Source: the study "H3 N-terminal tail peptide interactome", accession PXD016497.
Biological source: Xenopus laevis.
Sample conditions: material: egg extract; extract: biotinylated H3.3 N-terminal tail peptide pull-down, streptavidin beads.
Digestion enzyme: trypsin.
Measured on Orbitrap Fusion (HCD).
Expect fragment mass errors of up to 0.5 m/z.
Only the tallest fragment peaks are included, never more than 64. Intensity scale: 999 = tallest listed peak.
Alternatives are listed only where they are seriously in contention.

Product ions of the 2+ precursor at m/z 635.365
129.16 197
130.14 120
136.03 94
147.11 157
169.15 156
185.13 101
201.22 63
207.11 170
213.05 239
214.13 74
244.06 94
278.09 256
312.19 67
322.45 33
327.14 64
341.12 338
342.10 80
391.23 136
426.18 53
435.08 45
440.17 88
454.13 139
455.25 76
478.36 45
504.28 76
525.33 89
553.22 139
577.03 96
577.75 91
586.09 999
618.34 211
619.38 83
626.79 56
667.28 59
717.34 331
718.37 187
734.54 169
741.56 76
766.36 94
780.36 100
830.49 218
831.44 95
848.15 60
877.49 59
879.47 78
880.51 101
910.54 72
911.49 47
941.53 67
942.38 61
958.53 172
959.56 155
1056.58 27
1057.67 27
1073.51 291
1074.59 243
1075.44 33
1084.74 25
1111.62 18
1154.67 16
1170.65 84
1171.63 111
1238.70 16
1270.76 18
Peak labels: y1 +K 147.11, y2 +M 278.09, y3 +I 391.23, y4 +L 504.28, y5 +N 618.34, y6 +V 717.34, y7 +L 830.49, y8 +Q 958.53, y9 +D 1073.51, y10 +P 1170.65, y10++ 586.09, b3 +VPD 312.19, b4 +Q 440.17, b5 +L 553.22, b7 +VN 766.36, b8 +L 879.47, y1-H2O 129.16, y8-NH3 941.53, y9-NH3 1056.58, a2 169.15, y5 iso1 619.38, y6 iso1 718.37, y7 iso1 831.44, y9 iso1 1074.59
Top hit: VPDQLVNLIMK (99%)
PTMs: none; Calculated monoisotopic mass: 1268.7162 Da; Neutral mass: 1268.715 Da